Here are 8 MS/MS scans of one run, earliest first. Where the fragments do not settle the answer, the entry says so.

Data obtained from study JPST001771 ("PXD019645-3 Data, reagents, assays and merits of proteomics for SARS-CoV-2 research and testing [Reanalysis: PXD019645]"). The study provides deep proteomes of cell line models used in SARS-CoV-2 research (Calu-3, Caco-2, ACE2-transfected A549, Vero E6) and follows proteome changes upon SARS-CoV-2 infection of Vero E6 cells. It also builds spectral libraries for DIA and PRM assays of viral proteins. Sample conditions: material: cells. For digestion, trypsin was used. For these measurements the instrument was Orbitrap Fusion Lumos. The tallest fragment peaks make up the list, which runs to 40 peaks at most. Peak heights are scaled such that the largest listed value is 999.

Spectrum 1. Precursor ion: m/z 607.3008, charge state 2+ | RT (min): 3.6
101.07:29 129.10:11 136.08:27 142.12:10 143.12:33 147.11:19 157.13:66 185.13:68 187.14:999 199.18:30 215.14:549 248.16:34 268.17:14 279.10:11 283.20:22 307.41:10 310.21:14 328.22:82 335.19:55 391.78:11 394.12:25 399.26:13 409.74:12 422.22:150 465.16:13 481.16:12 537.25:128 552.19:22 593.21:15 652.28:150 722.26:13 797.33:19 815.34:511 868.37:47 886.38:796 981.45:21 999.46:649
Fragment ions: -
Peptide candidates: no reliable match
Precursor neutral mass: 1212.587 Da

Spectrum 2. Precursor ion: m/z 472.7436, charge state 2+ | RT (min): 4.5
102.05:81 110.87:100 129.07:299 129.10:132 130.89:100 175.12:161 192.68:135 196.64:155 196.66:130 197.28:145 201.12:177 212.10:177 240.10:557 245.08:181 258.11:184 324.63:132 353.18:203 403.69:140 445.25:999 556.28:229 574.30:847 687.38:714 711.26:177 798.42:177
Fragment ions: 175.12 is y1 +R, 445.25 is y4 +GVN, 574.30 is y5 +E, 687.38 is y6 +L, 258.11 is b2 +EQ, 556.28 is y5-H2O, 240.10 is b2-H2O, 353.18 is b3-H2O, 102.05 is a1
Peptide candidates:
  EQLEGVNR, good, 85%
Matched intensity: 63% | Precursor neutral mass: 943.473 Da

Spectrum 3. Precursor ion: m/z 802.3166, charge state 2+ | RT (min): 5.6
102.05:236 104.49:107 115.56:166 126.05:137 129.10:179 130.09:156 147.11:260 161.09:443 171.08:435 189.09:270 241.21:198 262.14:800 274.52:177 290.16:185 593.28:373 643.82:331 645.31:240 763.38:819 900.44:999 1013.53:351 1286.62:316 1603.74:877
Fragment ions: -
Peptide candidates: no reliable match
Precursor neutral mass: 1602.619 Da

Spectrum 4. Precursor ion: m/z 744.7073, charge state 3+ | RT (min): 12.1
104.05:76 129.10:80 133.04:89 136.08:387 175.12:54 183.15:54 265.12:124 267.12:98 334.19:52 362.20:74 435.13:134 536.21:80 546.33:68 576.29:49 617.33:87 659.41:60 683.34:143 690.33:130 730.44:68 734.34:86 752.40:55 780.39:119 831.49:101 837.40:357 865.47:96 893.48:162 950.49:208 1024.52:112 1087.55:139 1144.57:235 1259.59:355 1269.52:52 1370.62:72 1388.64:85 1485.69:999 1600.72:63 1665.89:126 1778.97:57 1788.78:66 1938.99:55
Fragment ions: -
Peptide candidates: no peptide assigned
Precursor neutral mass: 2231.100 Da

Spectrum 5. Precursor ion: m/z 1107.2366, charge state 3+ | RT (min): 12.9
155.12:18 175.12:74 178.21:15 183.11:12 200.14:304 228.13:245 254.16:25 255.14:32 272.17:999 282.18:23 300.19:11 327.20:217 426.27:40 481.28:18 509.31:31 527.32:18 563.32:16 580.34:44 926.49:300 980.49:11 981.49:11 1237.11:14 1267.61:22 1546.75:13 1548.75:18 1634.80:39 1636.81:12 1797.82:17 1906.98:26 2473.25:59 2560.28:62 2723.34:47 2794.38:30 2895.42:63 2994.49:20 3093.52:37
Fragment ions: -
Peptide candidates: unassigned
Precursor neutral mass: 3318.688 Da

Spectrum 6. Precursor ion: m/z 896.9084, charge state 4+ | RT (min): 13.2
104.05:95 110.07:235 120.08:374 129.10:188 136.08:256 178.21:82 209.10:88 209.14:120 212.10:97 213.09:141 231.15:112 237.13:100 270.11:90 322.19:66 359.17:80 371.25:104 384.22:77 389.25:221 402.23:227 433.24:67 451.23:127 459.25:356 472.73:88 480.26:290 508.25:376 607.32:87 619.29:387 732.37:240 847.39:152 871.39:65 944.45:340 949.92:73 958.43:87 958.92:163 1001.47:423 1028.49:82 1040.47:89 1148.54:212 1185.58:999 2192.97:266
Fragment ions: -
Peptide candidates: no peptide assigned
Precursor neutral mass: 3583.604 Da

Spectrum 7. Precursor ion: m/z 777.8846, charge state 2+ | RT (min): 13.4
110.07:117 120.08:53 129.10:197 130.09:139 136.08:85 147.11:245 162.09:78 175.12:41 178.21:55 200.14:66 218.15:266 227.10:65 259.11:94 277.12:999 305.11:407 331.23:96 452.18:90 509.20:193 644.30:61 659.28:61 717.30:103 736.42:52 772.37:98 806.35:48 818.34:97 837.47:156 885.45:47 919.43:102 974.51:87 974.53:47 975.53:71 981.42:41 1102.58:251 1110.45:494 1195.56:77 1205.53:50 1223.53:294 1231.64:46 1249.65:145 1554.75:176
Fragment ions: -
Peptide candidates: unidentified
Precursor neutral mass: 1553.755 Da

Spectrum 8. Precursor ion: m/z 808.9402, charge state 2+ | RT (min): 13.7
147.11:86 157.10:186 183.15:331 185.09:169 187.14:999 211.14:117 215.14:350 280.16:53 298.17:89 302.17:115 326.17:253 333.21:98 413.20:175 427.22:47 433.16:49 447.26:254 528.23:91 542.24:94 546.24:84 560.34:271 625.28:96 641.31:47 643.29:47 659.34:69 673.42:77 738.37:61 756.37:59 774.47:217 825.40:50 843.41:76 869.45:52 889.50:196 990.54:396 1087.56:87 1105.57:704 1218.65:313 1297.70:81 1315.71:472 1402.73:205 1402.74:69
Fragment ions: -
Peptide candidates: no reliable match
Precursor neutral mass: 1615.866 Da